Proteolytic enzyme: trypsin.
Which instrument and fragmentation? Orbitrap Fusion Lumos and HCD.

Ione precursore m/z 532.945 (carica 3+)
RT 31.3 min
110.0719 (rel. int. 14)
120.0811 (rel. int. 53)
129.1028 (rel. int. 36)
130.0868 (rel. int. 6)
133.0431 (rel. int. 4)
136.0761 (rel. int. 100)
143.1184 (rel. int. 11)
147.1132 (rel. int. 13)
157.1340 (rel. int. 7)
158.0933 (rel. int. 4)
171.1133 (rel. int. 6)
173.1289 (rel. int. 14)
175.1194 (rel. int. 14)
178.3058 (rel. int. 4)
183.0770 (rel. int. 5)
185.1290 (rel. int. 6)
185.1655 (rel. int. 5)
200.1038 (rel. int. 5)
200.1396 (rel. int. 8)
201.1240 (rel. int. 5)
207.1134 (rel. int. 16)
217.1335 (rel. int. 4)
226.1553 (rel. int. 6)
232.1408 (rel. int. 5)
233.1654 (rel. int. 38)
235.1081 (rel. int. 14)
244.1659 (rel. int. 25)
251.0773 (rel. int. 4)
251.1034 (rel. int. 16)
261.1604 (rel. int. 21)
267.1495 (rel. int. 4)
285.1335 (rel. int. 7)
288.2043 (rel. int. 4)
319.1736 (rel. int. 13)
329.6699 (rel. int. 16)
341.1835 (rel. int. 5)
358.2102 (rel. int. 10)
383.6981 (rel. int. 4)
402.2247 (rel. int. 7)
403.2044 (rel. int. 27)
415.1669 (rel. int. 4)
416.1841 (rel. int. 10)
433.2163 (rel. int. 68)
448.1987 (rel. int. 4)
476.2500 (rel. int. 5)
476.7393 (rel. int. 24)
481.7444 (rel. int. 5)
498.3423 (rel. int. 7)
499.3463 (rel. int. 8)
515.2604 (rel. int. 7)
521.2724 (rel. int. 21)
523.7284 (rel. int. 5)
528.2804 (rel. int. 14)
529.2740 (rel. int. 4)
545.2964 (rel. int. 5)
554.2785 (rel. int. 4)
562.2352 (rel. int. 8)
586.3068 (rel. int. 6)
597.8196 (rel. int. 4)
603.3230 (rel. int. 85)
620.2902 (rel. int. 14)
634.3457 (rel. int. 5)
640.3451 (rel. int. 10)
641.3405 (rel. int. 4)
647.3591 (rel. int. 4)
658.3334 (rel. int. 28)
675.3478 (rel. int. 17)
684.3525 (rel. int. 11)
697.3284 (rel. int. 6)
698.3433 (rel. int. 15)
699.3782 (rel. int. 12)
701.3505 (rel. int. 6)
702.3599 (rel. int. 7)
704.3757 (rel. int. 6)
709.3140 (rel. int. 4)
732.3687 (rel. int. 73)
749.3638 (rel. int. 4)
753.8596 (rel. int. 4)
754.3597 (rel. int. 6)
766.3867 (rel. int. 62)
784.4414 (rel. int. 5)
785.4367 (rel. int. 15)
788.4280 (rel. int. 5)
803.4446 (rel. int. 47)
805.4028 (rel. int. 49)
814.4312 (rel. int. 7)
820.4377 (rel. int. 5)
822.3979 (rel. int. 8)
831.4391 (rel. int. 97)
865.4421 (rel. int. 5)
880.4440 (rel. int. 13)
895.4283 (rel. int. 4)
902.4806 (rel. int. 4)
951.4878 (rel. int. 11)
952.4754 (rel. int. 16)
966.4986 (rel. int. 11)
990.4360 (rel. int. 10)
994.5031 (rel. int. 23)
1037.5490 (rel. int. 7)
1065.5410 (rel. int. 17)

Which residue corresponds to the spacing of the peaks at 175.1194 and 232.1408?
The spacing of 57.0214 matches glycine (G), whose residue mass is 57.0215.

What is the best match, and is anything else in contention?
LREEFGVYAVNSGR (99%)

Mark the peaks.
120.0811: immonium F | 136.0761: immonium Y | 143.1184: internal AV-CO | 158.0933: y_1-NH3 | 171.1133: internal AV | 175.1194: y_1 | 207.1134: internal YA-CO | 232.1408: y_2 | 235.1081: internal YA | 319.1736: y_3 | 383.6981: y_7^2 | 433.2163: y_4 | 515.2604: y_5-NH3 | 528.2804: b_4 | 603.3230: y_6 | 675.3478: b_5 | 704.3757: a_6 | 732.3687: b_6 | 749.3638: y_7-NH3 | 766.3867: y_7 | 803.4446: a_7 | 831.4391: b_7 | 994.5031: b_8 | 1037.5490: a_9 | 1065.5410: b_9
Looks chimeric with: LFFHYNPK/2 at m/z 533.28, with 147.1132: y_1 | 244.1659: y_2 | 261.1604: b_2 | 358.2102: y_3 | 521.2724: y_4 | 658.3334: y_5 | 805.4028: y_6 | 822.3979: b_6 | 952.4754: y_7